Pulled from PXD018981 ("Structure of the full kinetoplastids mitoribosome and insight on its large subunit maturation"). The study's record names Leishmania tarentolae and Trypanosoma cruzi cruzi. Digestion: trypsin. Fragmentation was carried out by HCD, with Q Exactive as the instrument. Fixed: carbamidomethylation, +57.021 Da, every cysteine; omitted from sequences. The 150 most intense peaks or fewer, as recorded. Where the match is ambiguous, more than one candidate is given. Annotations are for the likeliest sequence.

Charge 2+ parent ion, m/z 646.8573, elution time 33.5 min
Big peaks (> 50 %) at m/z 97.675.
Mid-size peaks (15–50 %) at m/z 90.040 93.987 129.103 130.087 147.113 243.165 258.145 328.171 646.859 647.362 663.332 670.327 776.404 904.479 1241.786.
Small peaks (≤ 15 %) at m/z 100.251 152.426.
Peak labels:
  147.113 y1
  328.171 b4
  663.332 b7
  776.404 b8
  904.479 b9
  129.103 y1-18
  130.087 y1-17
  258.145 y2-18
  646.859 precursor(2+)
  647.362 precursor(2+) isotope
Suggested sequence: GGGRPTHLQLEK - 90%
Mods: none; Elemental formula: C55H93N19O17; Monoisotopic mass: 1291.6997 Da; Cleavages seen: 5 of 11; Protein: Uncharacterized protein (LtaPh_0304900, A0A640KCT2); Position in protein: 150-161; Taxon: Leishmania tarentolae